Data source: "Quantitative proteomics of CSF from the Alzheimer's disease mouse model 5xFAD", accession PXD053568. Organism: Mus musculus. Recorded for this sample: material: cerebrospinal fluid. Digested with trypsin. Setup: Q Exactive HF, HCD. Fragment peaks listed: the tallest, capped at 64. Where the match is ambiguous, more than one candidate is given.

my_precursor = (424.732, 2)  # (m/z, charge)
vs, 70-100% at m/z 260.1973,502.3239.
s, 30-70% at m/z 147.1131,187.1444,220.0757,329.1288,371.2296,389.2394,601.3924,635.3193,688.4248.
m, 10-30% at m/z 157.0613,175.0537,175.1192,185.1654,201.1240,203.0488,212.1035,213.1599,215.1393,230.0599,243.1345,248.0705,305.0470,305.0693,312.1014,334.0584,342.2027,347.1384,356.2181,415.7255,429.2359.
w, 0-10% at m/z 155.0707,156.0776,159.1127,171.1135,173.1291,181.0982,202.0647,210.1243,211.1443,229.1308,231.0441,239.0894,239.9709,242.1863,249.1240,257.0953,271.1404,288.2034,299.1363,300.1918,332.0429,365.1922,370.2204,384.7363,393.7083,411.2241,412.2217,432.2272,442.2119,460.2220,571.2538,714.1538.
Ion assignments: 147.1131 = y1 +K, 260.1973 = y2 +L, 389.2394 = y3 +E, 502.3239 = y4 +L, 601.3924 = y5 +V, 688.4248 = y6 +S, 248.0705 = b2 +C(cam)S, 347.1384 = b3 +V, 460.2220 = b4 +L, 242.1863 = y2-H2O, 371.2296 = y3-H2O, 230.0599 = b2-H2O, 329.1288 = b3-H2O, 442.2119 = b4-H2O, 571.2538 = b5-H2O, 220.0757 = a2, 432.2272 = a4, 415.7255 = prec-H2O++, 185.1654 = int. VL-CO, 213.1599 = int. VL, 215.1393 = int. LE-CO, 243.1345 = int. LE, 300.1918 = int. SVL, 342.2027 = int. VLE, 356.2181 = int. LEL, 429.2359 = int. SVLE
Peptide matches:
* C(cam)SVLELK	99%
Formula: C36H65N9O12S | Share of listed intensity explained: 65% | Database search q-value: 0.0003 | Precursor neutral mass: 847.449 Da | Cleavage: one end was not made by the enzyme